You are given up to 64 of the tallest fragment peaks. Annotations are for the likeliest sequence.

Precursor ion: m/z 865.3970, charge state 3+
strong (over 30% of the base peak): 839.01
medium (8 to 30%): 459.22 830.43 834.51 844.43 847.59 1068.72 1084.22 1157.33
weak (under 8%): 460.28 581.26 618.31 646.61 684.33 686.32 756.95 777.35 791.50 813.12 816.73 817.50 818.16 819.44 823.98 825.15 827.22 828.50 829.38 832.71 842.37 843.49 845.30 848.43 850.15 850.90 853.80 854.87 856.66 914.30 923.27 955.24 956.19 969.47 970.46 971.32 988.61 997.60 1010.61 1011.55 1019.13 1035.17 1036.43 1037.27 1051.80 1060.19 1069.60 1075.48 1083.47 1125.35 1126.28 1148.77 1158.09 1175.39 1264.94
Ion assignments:
* 459.22 = y4
* 460.28 = y4 13C
* 618.31 = y10^2
* 686.32 = b5
* 844.43 = a6
* 1019.13 = y17^2
* 1068.72 = b17^2
* 1075.48 = y9
* 1083.47 = y18^2
* 1157.33 = y19^2
Call: [Carbamidomethyl]-SHFEQWGTLTDC[Carbamidomethyl]VVM[Oxidation]RDPNTK, speculative; else SH[Carbamidomethyl]FEQWGTLTDC[Carbamidomethyl]VVM[Oxidation]RDPNTK, speculative
The fragments leave the site open.

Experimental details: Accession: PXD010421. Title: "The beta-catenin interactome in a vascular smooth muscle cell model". Species of origin: Rattus norvegicus. The sample: strain: A10 (ATCC CRL-1476); material: aortic vascular smooth muscle cells; medium: high glucose DMEM with 10% fetal bovine serum; treatment: anti-beta-catenin antibody pull-down; extract: immunoprecipitate eluate. Peptides were produced with trypsin as the protease. Instrument used: LTQ Orbitrap Elite. Fragmentation used: CID. Fragment m/z values are accurate only to about 0.5.